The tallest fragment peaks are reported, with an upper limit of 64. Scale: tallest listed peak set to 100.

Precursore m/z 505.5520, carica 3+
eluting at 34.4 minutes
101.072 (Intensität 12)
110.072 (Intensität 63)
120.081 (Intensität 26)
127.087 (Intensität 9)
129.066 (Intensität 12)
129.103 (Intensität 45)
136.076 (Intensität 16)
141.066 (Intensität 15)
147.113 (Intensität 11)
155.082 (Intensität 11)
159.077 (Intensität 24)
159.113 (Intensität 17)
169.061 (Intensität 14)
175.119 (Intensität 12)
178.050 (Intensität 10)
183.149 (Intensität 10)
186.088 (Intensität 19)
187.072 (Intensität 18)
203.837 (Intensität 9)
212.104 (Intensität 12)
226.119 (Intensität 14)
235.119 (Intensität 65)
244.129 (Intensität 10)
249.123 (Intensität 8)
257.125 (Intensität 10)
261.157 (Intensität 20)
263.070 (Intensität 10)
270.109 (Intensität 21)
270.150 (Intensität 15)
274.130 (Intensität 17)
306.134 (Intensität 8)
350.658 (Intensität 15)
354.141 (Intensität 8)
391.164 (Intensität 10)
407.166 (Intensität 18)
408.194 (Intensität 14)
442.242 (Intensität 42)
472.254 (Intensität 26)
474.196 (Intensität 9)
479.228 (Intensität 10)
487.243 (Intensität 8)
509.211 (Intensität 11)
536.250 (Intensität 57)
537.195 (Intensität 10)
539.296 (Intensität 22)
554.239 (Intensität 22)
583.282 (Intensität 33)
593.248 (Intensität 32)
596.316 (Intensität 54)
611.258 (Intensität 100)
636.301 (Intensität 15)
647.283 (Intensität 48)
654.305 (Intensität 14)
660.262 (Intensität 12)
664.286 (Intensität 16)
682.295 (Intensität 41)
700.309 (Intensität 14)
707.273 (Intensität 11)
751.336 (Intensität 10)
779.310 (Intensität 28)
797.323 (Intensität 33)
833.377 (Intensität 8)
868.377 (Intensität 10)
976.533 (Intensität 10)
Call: HPGDFGADAQ(-nh3)GAM(ox)NK
Confidence: favoured, 75%
Fragment assignments: 101.07 [internal GA-CO] | 110.07 [H immonium] | 120.08 [F immonium] | 127.09 [internal PG-CO] | 129.07 [internal GA] | 129.10 [y(1)-H2O] | 141.07 [internal Q(-nh3)G-CO] | 147.11 [y(1)] | 155.08 [internal PG] | 159.08 [internal AD-CO] | 169.06 [internal Q(-nh3)G] | 187.07 [internal AD] | 235.12 [b(2)] | 244.13 [y(2)-NH3] | 261.16 [y(2)] | 270.11 [internal PGD] | 274.13 [b(3)-H2O] | 306.13 [b(6)^2+] | 391.16 [y(3)-NH3] | 407.17 [b(4)] | 408.19 [y(3)] | 472.25 [y(5)-CH4SO] | 474.20 [internal PGDFG] | 479.23 [y(4)] | 536.25 [y(5)] | 554.24 [b(5)] | 583.28 [y(6)-CH4SO] | 593.25 [b(6)-H2O] | 611.26 [b(6)] | 647.28 [y(6)] | 654.31 [a(7)] | 664.29 [b(7)-H2O] | 682.30 [b(7)] | 779.31 [b(8)-H2O] | 797.32 [b(8)]

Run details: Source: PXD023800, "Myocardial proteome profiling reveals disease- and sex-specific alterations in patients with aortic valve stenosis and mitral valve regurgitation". Sample species: Homo sapiens. Left ventricular myocardial biopsies from patients with aortic valve stenosis, mitral valve regurgitation and healthy donor hearts were profiled by label-free proteomics to find disease- and sex-specific protein changes. Individual samples were measured on an Orbitrap Fusion, and a pooled reference peptide mix from all groups was measured on a Q Exactive HF-X. Experimental condition: run type: pooled QC; method: Q Exactive HF-X, label-free data-dependent acquisition, unfractionated. The peptides result from digestion with trypsin. Fragmented using HCD.